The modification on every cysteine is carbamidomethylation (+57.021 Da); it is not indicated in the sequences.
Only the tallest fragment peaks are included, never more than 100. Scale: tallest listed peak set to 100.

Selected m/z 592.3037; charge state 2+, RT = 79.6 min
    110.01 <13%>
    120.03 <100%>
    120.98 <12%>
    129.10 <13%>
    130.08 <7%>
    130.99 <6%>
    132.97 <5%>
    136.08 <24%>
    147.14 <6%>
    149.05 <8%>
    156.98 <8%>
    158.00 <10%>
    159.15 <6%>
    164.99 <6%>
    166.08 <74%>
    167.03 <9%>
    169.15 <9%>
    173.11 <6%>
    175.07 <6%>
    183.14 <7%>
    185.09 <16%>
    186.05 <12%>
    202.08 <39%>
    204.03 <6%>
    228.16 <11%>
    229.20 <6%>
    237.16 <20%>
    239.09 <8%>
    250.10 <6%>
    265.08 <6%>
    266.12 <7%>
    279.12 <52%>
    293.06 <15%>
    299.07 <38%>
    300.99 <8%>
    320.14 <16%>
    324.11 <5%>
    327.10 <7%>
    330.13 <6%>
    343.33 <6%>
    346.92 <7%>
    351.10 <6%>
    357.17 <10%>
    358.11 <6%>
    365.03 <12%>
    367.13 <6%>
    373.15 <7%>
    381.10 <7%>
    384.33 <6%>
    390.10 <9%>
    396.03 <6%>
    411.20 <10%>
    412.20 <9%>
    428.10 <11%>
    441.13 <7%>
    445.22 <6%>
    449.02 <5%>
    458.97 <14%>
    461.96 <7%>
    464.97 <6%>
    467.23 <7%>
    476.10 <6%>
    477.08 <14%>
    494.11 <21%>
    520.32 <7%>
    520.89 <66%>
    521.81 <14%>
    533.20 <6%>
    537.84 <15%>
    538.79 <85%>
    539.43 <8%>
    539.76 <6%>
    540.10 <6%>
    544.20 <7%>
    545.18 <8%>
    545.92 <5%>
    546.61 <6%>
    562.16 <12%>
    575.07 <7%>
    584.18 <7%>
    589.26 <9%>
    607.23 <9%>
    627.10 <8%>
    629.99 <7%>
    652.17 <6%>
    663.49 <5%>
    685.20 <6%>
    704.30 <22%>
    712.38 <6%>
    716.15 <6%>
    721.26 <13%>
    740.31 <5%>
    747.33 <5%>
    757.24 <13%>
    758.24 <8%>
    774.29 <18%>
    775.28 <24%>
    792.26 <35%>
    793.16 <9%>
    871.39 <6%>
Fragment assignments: 120.03 = imm(F), 166.08 = y1, 279.12 = y2, 202.08 = b2, 792.26 = b7, 775.28 = b7-NH3, 136.08 = imm(Y), 704.30 = b6-NH3, 494.11 = b4, 774.29 = b7-H2O, 185.09 = b2-NH3, 477.08 = b4-NH3, 721.26 = b6, 365.03 = b3, 607.23 = b5, 793.16 = b7 M+1, 589.26 = b5-H2O, 476.10 = b4-H2O, 445.22 = y4-H2O
Ranking:
1) SNYELNAILF, 0.99
PTMs: none; Precursor mass error: +0.6 ppm; Matched intensity: 38%; Bonds covered: 8 of 9; Peptide ends: one end was not made by the enzyme

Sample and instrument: For digestion, trypsin was used. Note that fragmentation was by HCD. Low-resolution MS/MS; allow 0.5 m/z on fragment masses.